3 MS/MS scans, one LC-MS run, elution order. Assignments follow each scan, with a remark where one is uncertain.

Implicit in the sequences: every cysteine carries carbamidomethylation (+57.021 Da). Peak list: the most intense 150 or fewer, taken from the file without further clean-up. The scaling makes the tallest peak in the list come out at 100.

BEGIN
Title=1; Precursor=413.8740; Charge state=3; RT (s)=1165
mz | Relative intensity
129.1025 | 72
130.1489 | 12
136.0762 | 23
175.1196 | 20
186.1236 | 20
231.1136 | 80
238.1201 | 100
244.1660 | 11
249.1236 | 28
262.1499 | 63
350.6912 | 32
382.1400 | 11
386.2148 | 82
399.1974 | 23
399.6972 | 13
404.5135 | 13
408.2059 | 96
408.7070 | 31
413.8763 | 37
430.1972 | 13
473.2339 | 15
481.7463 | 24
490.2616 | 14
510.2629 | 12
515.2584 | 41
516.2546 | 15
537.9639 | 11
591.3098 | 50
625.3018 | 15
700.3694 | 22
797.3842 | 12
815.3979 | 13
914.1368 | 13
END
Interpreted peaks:
b8^2 408.21
y2 262.15
p^3 413.88
b8^2+i 408.71
b8-H2O^2 399.20
immonium Y 136.08
y1 175.12
b2 186.12
b8-H2O^2+i 399.70
b8 815.40
b8-H2O 797.38
Candidate sequences:
1. KGDNTKNGYSR (toss-up, 40%)

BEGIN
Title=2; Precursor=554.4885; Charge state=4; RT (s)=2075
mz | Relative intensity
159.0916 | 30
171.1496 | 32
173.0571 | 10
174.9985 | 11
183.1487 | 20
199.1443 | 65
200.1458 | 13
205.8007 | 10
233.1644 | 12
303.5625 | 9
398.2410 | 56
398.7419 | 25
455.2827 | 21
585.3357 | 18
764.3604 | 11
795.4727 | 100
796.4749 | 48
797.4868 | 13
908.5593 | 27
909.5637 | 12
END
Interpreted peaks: none made
Candidate sequences: no peptide assigned

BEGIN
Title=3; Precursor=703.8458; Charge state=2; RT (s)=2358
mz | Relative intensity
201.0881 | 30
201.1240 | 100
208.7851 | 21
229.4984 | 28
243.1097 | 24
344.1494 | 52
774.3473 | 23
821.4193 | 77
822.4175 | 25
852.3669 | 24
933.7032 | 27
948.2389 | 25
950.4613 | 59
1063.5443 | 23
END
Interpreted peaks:
a2 201.12
y7 821.42
y8 950.46
b3 344.15
int(EA) 201.09
y7+i 822.42
y9 1063.54
Candidate sequences:
1. DIDIEGLEEAFR (very likely, 90%)
PTMs: none
Elemental formula: C61H95N15O23
Mass error: +3.2 ppm
Share of listed intensity explained: 68%

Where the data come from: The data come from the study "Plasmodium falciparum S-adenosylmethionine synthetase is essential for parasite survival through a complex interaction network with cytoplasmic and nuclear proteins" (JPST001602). Conditions of this sample: organism: Plasmodium falciparum; strain: NF54; extract: streptavidin pull-down of biotinylated proteins; method: nanoLC-MS/MS Orbitrap Exploris 480 DDA positive mode. Proteins were subjected to digestion with trypsin. The fragmentation method was HCD.